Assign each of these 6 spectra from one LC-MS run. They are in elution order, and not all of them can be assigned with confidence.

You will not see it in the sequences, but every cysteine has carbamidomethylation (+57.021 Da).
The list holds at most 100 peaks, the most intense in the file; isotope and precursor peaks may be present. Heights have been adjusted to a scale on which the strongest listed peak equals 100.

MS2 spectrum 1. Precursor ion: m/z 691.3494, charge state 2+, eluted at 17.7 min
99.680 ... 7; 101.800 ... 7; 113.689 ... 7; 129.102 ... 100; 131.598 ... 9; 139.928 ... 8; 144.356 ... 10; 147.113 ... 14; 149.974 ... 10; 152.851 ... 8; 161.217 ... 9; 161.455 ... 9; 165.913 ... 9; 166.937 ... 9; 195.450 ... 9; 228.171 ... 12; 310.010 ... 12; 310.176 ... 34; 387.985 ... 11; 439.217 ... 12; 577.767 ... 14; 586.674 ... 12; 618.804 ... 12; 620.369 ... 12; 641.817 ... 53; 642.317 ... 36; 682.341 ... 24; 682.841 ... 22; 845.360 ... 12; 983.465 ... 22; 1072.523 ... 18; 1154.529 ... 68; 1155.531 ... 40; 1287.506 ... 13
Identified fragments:
| m/z | ion |
|---|---|
| 147.113 | y(1) +K |
| 310.176 | y(2) +Y |
| 439.217 | y(3) +E |
| 682.341 | y(5) +KD |
| 983.465 | y(8) +GTE[Methyl] |
| 1154.529 | y(10) +GN |
| 577.767 | y(10)^2 |
| 641.817 | y(11)^2 +K |
| 228.171 | b(2) +VK |
| 1072.523 | b(10) |
| 129.102 | y(1)-H2O |
| 642.317 | y(11)^2 isotope |
| 1155.531 | y(10) isotope |
Sequence: VKGNGTE[Methyl]KDEYK
Conf.: 85%
Cleavages seen: 7 of 11; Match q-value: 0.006

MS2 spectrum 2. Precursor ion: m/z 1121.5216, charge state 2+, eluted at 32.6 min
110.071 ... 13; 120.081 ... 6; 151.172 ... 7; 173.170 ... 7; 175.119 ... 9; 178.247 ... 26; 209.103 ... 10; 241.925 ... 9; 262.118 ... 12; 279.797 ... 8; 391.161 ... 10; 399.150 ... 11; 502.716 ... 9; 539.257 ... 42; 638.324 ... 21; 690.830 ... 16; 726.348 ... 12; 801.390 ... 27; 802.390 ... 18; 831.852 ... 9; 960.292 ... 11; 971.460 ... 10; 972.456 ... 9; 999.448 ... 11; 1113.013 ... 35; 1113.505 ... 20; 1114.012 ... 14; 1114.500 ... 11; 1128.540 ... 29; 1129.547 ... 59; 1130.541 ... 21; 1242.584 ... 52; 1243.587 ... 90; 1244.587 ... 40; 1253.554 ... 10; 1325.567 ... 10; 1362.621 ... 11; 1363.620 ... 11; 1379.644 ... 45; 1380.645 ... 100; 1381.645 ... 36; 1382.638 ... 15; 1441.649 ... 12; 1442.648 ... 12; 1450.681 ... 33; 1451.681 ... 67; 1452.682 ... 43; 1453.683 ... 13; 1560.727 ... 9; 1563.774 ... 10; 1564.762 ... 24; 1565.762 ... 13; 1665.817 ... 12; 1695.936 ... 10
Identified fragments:
| m/z | ion |
|---|---|
| 175.119 | y(1) +R |
| 539.257 | y(5) |
| 638.324 | y(6) +V |
| 801.390 | y(7) +Y |
| 1128.540 | y(11) |
| 1242.584 | y(12) +N |
| 1379.644 | y(13) +H |
| 1450.681 | y(14) +A |
| 1563.774 | y(15) +L |
| 262.118 | b(2) +FN |
| 391.161 | b(3) +E |
| 999.448 | b(9) |
| 1362.621 | y(13)-NH3 |
| 971.460 | a(9) |
| 110.071 | H immonium |
| 120.081 | F immonium |
| 802.390 | y(7) isotope |
| 972.456 | a(9) isotope |
| 1129.547 | y(11) isotope |
| 1130.541 | y(11) 2nd isotope |
| 1243.587 | y(12) isotope |
| 1244.587 | y(12) 2nd isotope |
| 1363.620 | y(13)-NH3 isotope |
| 1380.645 | y(13) isotope |
| 1381.645 | y(13) 2nd isotope |
| 1382.638 | y(13) 3rd isotope |
| 1451.681 | y(14) isotope |
| 1452.682 | y(14) 2nd isotope |
| 1453.683 | y(14) 3rd isotope |
Sequence: FNEGETLAHNGGNVYVGGSYR isolated at M+1
Conf.: 98%
Cleavages seen: 11 of 20; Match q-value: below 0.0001

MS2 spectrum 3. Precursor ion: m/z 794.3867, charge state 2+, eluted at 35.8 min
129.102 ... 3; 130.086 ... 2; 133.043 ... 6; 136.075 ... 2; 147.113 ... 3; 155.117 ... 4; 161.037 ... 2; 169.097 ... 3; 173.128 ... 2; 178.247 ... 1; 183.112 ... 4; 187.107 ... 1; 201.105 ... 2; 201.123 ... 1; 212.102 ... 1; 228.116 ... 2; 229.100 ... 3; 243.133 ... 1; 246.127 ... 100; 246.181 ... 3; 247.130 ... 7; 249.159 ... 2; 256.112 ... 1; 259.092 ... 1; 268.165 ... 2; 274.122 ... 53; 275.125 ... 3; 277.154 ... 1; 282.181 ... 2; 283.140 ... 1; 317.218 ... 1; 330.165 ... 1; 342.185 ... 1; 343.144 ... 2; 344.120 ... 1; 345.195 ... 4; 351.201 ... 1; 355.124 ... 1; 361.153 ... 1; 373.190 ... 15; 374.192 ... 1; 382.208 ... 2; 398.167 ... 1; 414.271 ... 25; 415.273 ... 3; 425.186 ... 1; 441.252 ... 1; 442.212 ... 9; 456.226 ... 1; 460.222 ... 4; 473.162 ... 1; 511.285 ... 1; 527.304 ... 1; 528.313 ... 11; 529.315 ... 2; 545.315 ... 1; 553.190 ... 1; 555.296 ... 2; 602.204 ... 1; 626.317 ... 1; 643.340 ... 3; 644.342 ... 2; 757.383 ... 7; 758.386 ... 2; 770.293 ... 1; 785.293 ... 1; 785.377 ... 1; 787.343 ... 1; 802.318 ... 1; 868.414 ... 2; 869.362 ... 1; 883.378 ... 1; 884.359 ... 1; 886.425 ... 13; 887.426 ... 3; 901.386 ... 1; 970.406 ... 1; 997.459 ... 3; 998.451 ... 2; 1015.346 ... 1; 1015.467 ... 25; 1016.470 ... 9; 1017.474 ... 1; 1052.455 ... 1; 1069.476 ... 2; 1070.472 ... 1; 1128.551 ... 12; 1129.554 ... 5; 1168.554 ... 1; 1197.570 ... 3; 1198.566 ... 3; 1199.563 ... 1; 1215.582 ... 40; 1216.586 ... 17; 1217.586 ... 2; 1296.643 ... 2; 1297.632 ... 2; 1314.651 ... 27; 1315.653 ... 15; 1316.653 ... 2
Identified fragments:
| m/z | ion |
|---|---|
| 147.113 | y(1) +K |
| 246.181 | y(2) +V |
| 317.218 | y(3) +A |
| 414.271 | y(4) +P |
| 528.313 | y(5) +N |
| 643.340 | y(6) +D |
| 757.383 | y(7) +N |
| 886.425 | y(8) +E |
| 1015.467 | y(9) +E |
| 1128.551 | y(10) +L |
| 1215.582 | y(11) +S |
| 1314.651 | y(12) +V |
| 274.122 | b(2) +CI |
| 373.190 | b(3) +V |
| 460.222 | b(4) +S |
| 129.102 | y(1)-H2O |
| 130.086 | y(1)-NH3 |
| 511.285 | y(5)-NH3 |
| 626.317 | y(6)-NH3 |
| 868.414 | y(8)-H2O |
| 997.459 | y(9)-H2O |
| 1197.570 | y(11)-H2O |
| 1198.566 | y(11)-NH3 |
| 1296.643 | y(12)-H2O |
| 1297.632 | y(12)-NH3 |
| 256.112 | b(2)-H2O |
| 442.212 | b(4)-H2O |
| 555.296 | b(5)-H2O |
| 133.043 | a(1) |
| 246.127 | a(2) |
| 345.195 | a(3) |
| 785.377 | prec-H2O^2 |
| 169.097 | int(PA) |
| 173.128 | int(SL-CO) |
| 183.112 | int(SL-H2O) |
| 187.107 | int(VS) |
| 201.123 | int(SL) |
| 212.102 | int(NP) |
| 243.133 | int(LE) |
| 259.092 | int(EE) |
| 268.165 | int(PAV) |
| 283.140 | int(NPA) |
| 330.165 | int(SLE) |
| 344.120 | int(NDN) |
| 382.208 | int(NPAV) |
| 398.167 | int(DNPA) |
| 473.162 | int(ENDN) |
| 247.130 | a(2) isotope |
| 275.125 | b(2) isotope |
| 374.192 | b(3) isotope |
| 415.273 | y(4) isotope |
| 529.315 | y(5) isotope |
| 644.342 | y(6) isotope |
| 758.386 | y(7) isotope |
| 887.426 | y(8) isotope |
| 1016.470 | y(9) isotope |
| 1017.474 | y(9) 2nd isotope |
| 1129.554 | y(10) isotope |
| 1199.563 | y(11)-NH3 isotope |
| 1216.586 | y(11) isotope |
| 1217.586 | y(11) 2nd isotope |
| 1315.653 | y(12) isotope |
| 1316.653 | y(12) 2nd isotope |
Sequence: CIVSLEENDNPAVK
Conf.: 99%
Cleavages seen: 12 of 13; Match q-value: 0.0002

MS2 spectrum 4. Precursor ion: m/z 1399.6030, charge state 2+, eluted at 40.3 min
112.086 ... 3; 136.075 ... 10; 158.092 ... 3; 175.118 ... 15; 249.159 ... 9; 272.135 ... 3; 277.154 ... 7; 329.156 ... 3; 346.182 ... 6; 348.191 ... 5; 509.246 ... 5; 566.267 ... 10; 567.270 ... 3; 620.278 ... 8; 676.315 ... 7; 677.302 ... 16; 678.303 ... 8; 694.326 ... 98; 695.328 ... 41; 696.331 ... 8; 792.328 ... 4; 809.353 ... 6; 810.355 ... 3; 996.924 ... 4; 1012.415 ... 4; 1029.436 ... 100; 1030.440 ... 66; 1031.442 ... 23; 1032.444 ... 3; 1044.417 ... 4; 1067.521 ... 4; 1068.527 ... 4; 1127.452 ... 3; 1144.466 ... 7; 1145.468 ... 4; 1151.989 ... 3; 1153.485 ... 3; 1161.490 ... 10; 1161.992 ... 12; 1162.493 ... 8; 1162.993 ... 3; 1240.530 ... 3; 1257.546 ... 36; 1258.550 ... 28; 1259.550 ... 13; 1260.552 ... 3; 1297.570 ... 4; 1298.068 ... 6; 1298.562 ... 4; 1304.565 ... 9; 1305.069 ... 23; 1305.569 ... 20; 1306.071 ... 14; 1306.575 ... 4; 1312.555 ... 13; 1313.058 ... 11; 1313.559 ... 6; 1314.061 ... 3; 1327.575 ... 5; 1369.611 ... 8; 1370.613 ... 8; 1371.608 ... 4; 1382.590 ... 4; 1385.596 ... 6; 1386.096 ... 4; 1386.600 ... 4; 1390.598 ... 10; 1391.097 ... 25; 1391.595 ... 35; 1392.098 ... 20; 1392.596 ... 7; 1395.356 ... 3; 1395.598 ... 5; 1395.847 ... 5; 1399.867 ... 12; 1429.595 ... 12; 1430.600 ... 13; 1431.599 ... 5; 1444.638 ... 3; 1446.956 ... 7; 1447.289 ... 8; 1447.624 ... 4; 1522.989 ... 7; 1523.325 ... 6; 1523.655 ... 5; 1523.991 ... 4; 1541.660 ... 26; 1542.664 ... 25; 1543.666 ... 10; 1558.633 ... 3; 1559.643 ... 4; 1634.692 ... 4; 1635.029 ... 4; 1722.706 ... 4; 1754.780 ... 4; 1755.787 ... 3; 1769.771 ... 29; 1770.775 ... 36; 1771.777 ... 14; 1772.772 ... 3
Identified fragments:
| m/z | ion |
|---|---|
| 175.118 | y(1) +R |
| 346.182 | y(3) +GN |
| 509.246 | y(4) +Y |
| 566.267 | y(5) +G |
| 694.326 | y(6) +Q |
| 809.353 | y(7) +D |
| 1029.436 | y(9) +GY |
| 1144.466 | y(10) +D |
| 1257.546 | y(11) +L |
| 1429.595 | y(13) +GD |
| 1558.633 | y(14) +E |
| 1161.490 | y(20)^2 |
| 277.154 | b(2) +IY |
| 348.191 | b(3) +A |
| 1369.611 | b(11) |
| 1541.660 | b(13) +GD |
| 1769.771 | b(15) +LD |
| 1312.555 | b(23)^2 |
| 158.092 | y(1)-NH3 |
| 272.135 | y(2)-NH3 |
| 329.156 | y(3)-NH3 |
| 677.302 | y(6)-NH3 |
| 792.328 | y(7)-NH3 |
| 1012.415 | y(9)-NH3 |
| 1240.530 | y(11)-NH3 |
| 1523.655 | b(13)-H2O |
| 249.159 | a(2) |
| 1390.598 | prec-H2O^2 |
| 1391.097 | prec-NH3^2 |
| 112.086 | R-NH3 immonium |
| 136.075 | Y immonium |
| 567.270 | y(5) isotope |
| 678.303 | y(6)-NH3 isotope |
| 695.328 | y(6) isotope |
| 696.331 | y(6) 2nd isotope |
| 810.355 | y(7) isotope |
| 1030.440 | y(9) isotope |
| 1031.442 | y(9) 2nd isotope |
| 1032.444 | y(9) 3rd isotope |
| 1145.468 | y(10) isotope |
| 1161.992 | y(20)^2 isotope |
| 1162.493 | y(20)^2 2nd isotope |
| 1162.993 | y(20)^2 3rd isotope |
| 1258.550 | y(11) isotope |
| 1259.550 | y(11) 2nd isotope |
| 1260.552 | y(11) 3rd isotope |
| 1313.058 | b(23)^2 isotope |
| 1313.559 | b(23)^2 2nd isotope |
| 1314.061 | b(23)^2 3rd isotope |
| 1370.613 | b(11) isotope |
| 1371.608 | b(11) 2nd isotope |
| 1391.595 | prec-NH3^2 isotope |
| 1392.098 | prec-NH3^2 2nd isotope |
| 1392.596 | prec-NH3^2 3rd isotope |
| 1430.600 | y(13) isotope |
| 1431.599 | y(13) 2nd isotope |
| 1542.664 | b(13) isotope |
| 1543.666 | b(13) 2nd isotope |
| 1559.643 | y(14) isotope |
| 1770.775 | b(15) isotope |
| 1771.777 | b(15) 2nd isotope |
| 1772.772 | b(15) 3rd isotope |
Sequence: IYAEAGW[Oxidation]NRYEGDLDGYDQGYGNR
Conf.: 70%

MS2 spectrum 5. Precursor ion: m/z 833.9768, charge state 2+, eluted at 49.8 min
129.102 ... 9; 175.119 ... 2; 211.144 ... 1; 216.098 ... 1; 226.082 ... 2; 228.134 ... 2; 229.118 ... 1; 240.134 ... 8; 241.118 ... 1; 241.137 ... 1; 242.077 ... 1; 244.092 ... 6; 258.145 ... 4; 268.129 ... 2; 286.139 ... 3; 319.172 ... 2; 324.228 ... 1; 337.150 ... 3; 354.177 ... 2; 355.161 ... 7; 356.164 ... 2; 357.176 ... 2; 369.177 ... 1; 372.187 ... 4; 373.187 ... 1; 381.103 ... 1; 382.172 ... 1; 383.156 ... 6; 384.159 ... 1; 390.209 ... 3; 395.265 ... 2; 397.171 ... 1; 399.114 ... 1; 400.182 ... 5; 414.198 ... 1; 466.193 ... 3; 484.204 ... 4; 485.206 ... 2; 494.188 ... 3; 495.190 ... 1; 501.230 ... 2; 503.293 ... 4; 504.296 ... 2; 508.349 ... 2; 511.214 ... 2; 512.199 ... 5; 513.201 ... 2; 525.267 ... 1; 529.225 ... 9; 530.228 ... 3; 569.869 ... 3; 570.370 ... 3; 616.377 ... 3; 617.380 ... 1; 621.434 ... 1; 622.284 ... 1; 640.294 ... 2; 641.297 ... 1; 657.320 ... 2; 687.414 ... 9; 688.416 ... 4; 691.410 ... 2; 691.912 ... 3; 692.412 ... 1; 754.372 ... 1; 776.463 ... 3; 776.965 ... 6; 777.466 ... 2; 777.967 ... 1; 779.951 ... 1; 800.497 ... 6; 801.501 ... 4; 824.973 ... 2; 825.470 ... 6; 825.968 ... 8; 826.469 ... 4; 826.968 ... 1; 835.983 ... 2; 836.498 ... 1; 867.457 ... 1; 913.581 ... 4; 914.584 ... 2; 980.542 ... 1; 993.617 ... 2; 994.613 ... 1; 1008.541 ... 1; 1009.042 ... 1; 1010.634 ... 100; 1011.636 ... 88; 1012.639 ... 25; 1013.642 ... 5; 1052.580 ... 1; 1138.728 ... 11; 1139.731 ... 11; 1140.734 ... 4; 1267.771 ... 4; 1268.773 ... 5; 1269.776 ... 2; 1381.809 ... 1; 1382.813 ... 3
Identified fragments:
| m/z | ion |
|---|---|
| 175.119 | y(1) +R |
| 319.172 | y(3) +GS |
| 390.209 | y(4) +A |
| 503.293 | y(5) +L |
| 616.377 | y(6) +I |
| 687.414 | y(7) +A |
| 800.497 | y(8) +I |
| 913.581 | y(9) +I |
| 1010.634 | y(10) +P |
| 1138.728 | y(11) +K |
| 569.869 | y(11)^2 |
| 1267.771 | y(12) +E |
| 1381.809 | y(13) +N |
| 691.410 | y(13)^2 |
| 776.463 | y(15)^2 +GL |
| 286.139 | b(3) +S[Formyl]GL |
| 400.182 | b(4) +N |
| 529.225 | b(5) +E |
| 657.320 | b(6) +K |
| 754.372 | b(7) +P |
| 867.457 | b(8) +I |
| 980.542 | b(9) +I |
| 993.617 | y(10)-NH3 |
| 268.129 | b(3)-H2O |
| 382.172 | b(4)-H2O |
| 383.156 | b(4)-NH3 |
| 511.214 | b(5)-H2O |
| 512.199 | b(5)-NH3 |
| 640.294 | b(6)-NH3 |
| 258.145 | a(3) |
| 372.187 | a(4) |
| 501.230 | a(5) |
| 824.973 | prec-H2O^2 |
| 825.470 | prec-NH3^2 |
| 211.144 | int(PI) |
| 216.098 | int(AGS) |
| 226.082 | int(NE-H2O) |
| 228.134 | int(LN) |
| 244.092 | int(NE) |
| 324.228 | int(PII) |
| 357.176 | int(LNE) |
| 395.265 | int(PIIA) |
| 414.198 | int(GLNE) |
| 508.349 | int(PIIAI) |
| 621.434 | int(PIIAIL) |
| 373.187 | a(4) isotope |
| 384.159 | b(4)-NH3 isotope |
| 504.296 | y(5) isotope |
| 513.201 | b(5)-NH3 isotope |
| 530.228 | b(5) isotope |
| 570.370 | y(11)^2 isotope |
| 617.380 | y(6) isotope |
| 641.297 | b(6)-NH3 isotope |
| 688.416 | y(7) isotope |
| 801.501 | y(8) isotope |
| 825.968 | prec-NH3^2 isotope |
| 826.469 | prec-NH3^2 2nd isotope |
| 826.968 | prec-NH3^2 3rd isotope |
| 914.584 | y(9) isotope |
| 994.613 | y(10)-NH3 isotope |
| 1011.636 | y(10) isotope |
| 1012.639 | y(10) 2nd isotope |
| 1013.642 | y(10) 3rd isotope |
| 1139.731 | y(11) isotope |
| 1140.734 | y(11) 2nd isotope |
| 1268.773 | y(12) isotope |
| 1269.776 | y(12) 2nd isotope |
Sequence: S[Formyl]GLNEKPIIAILAGSR
Conf.: 65%
Alternatives: [Formyl]-SGLNEKPIIAILAGSR, probability 25%

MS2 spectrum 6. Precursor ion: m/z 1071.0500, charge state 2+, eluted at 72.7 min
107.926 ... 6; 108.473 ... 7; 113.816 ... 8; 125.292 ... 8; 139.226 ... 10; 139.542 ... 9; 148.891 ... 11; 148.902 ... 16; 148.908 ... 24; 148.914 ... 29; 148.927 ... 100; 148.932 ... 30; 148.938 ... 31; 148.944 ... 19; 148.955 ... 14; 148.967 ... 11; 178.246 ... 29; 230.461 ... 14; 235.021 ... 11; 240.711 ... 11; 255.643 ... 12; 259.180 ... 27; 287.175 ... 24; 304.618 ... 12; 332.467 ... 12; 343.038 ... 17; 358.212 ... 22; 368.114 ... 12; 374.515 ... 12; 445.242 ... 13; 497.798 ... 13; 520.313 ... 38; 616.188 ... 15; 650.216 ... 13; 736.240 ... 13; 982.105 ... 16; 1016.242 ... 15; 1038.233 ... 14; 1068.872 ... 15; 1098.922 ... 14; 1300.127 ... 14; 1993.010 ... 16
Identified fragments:
| m/z | ion |
|---|---|
| 520.313 | y(4) |
| 287.175 | b(2) +[Delta:H(2)C(2)]-FL |
| 358.212 | b(3) +A |
| 445.242 | b(4) +S |
| 259.180 | a(2) |
Sequence: [Delta:H(2)C(2)]-FLASWQEGLGTYLEPYIK
Conf.: 40%

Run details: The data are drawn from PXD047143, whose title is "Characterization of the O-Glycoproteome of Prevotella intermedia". Sample from Prevotella intermedia ATCC 25611 = DSM 20706. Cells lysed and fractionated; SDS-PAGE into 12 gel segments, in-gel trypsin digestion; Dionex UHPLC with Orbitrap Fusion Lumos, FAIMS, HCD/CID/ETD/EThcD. Sample conditions: strain: ATCC 25611. Enzymatic digestion was performed using trypsin. The spectra were recorded on Orbitrap Fusion Lumos.